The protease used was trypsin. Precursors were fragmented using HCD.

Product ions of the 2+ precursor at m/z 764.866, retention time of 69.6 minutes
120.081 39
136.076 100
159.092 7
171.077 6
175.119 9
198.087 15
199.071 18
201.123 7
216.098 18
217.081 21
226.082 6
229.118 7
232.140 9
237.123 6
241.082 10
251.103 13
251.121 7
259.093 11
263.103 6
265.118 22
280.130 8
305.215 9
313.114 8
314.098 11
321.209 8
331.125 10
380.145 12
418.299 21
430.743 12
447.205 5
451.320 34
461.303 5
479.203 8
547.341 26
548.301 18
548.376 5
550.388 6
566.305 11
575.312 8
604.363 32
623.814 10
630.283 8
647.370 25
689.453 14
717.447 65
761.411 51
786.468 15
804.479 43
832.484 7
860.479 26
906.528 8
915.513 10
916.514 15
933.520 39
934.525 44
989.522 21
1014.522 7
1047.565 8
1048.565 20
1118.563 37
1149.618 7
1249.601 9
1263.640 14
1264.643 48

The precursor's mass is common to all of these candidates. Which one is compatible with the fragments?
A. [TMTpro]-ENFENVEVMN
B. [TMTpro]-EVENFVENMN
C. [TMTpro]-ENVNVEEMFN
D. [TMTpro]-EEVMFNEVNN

Final answer: C, [TMTpro]-ENVNVEEMFN. Matched b and y ions stand at 1 for A, 0 for B, 8 for C and 0 for D.

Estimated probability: 99%
Fragment matches: 120.081 is immonium F, 263.103 is y(2)-NH3+, 280.130 is y(2)+, 305.215 is whole tag, 548.301 is b(2)+, 647.370 is b(3)+, 761.411 is b(4)+, 832.484 is a(5)+, 860.479 is b(5)+, 989.522 is b(6)+, 1118.563 is b(7)+, 1249.601 is b(8)+